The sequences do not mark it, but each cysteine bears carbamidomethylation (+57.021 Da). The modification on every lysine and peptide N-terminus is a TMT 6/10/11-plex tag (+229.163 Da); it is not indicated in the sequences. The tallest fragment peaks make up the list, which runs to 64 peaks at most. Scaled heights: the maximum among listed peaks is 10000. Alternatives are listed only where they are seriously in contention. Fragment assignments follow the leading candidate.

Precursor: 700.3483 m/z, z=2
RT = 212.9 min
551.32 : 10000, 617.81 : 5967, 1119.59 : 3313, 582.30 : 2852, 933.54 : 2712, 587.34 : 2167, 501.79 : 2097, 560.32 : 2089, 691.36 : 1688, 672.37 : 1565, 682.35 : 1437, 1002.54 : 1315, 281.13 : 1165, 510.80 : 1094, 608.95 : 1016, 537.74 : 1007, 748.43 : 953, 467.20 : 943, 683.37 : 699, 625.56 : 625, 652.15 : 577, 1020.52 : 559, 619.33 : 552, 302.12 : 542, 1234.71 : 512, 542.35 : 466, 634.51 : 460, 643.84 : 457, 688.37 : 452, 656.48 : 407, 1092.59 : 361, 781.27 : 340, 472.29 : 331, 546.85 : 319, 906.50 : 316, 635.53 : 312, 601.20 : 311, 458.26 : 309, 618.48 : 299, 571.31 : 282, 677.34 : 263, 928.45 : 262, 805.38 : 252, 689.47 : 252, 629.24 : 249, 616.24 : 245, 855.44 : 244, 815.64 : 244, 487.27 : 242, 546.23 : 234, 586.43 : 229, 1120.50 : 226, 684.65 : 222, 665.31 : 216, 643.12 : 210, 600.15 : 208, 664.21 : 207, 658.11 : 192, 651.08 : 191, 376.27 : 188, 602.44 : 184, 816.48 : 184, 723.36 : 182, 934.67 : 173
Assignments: 281.13 is y2 +DF, 467.20 is y4 +SV, 781.27 is y7 +EGQ, 928.45 is y8 +F, 472.29 is b2 +IE, 619.33 is b3 +F, 748.43 is b4 +E, 805.38 is b5 +G, 933.54 is b6 +Q, 1020.52 is b7 +S, 1119.59 is b8 +V, 1234.71 is b9 +D, 1002.54 is b7-H2O, 691.36 is parent-H2O^2, 934.67 is b6 isotope, 1120.50 is b8 isotope
Top hit: IEFEGQSVDF - 0.99
Mods: only the fixed ones; Precursor error: -3.5 ppm; Cleavages seen: 8 of 9; Source protein: Carbamoyl-phosphate synthase [ammonia], mitochondrial (Cps1, P07756); Residues: 183-192; Protein's organism: Rattus norvegicus; Observed mass: 1398.682 Da

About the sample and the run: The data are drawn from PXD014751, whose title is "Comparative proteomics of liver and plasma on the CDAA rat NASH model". Sample origin: Rattus norvegicus. The sample: strain: Han Wistar (RjHan:WI); time: 12 weeks on diet; diet: CDAA and CSAA animals mixed in one TMT plex. The digesting enzyme was trypsin. Setup: Orbitrap Fusion Lumos, CID. The fragment scans are low resolution (about ±0.5 m/z).